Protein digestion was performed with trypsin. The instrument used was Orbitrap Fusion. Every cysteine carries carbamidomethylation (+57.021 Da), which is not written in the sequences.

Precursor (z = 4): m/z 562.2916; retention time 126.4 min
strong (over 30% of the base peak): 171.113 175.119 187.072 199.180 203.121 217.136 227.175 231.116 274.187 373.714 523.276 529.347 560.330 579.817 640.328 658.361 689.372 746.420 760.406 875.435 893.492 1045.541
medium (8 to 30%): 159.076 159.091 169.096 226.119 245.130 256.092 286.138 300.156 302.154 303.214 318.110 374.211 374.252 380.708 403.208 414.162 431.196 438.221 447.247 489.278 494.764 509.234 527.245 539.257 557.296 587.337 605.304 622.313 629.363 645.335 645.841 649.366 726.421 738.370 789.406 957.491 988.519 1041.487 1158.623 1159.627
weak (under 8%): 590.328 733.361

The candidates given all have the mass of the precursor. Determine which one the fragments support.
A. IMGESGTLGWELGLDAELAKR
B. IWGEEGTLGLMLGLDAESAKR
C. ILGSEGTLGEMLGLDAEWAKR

Choose C, ILGSEGTLGEMLGLDAEWAKR. Matches (b and y ions) = 6 for A, 4 for B and 20 for C.

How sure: confident, 99%
Fragment ions: y_9++ at 523.276 | y_7 at 875.435 | y_9 at 1045.541 | a_2 at 199.180 | y_1 at 175.119 | y_6 at 760.406 | internal EG at 187.072 | y_4 at 560.330 | internal ML-CO at 217.136 | y_10++ at 579.817 | b_7-H2O at 640.328 | y_5 at 689.372 | b_2 at 227.175 | internal LG at 171.113 | internal GEM at 318.110 | y_13++ at 738.370 | y_11++ isotope at 645.841 | internal GT at 159.076 | y_11++ at 645.335 | y_7++ at 438.221 | imm W at 159.091 | y_3 at 374.252 | internal GLD at 286.138 | b_10 at 957.491 | y_10 isotope at 1159.627 | internal MLG at 302.154 | y_8 at 988.519 | internal ML at 245.130 | y_6++ at 380.708 | internal LGEM at 431.196 | y_10 at 1158.623 | y_8++ at 494.764 | b_6 at 557.296 | y_2 at 303.214 | internal LGE at 300.156